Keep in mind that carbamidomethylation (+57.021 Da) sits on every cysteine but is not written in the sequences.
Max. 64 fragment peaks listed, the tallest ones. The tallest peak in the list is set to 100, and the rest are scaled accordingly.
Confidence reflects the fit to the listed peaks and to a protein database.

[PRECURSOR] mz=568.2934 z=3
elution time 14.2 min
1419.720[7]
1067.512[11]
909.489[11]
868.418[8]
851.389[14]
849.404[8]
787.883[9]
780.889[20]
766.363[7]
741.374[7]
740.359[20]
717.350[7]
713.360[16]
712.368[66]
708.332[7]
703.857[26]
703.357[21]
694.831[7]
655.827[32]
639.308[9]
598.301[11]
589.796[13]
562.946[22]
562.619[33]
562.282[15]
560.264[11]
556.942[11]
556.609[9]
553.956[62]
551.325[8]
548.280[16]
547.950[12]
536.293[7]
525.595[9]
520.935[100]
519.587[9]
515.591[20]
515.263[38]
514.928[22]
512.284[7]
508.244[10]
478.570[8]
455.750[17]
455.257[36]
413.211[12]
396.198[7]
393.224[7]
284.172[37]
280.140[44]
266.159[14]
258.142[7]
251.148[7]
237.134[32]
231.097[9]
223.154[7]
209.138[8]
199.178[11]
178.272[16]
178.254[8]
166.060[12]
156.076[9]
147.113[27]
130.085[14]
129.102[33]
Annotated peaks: 129.102 = y1-H2O | 130.085 = y1-NH3 | 147.113 = y1 | 223.154 = int(HL-CO) | 251.148 = int(HL) | 266.159 = y2-H2O | 280.140 = b2 | 284.172 = y2 | 393.224 = b3 | 413.211 = y3 | 508.244 = b4 | 512.284 = y4 | 520.935 = y13+++ | 562.282 = prec-H2O+++ | 562.619 = prec-NH3+++ | 589.796 = y10-NH3++ | 598.301 = y10++ | 655.827 = y11++ | 703.357 = y12-H2O++ | 703.857 = y12-NH3++ | 712.368 = y12++ | 740.359 = y6 | 780.889 = y13++ | 851.389 = y7-NH3 | 868.418 = y7 | 1067.512 = y9 | 1419.720 = b12
Proposed peptides:
1. (+43.01)-VHLDKAQQNNVEHK (80%)

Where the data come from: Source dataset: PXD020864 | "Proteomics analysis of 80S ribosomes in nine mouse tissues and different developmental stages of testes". The sample derives from Mus musculus. Sample conditions: material: liver; time: adult; extract: 80S ribosome (monosome) proteins. Peptides were generated by digestion with trypsin. Fragmentation was carried out by HCD, with Orbitrap Fusion Lumos as the instrument.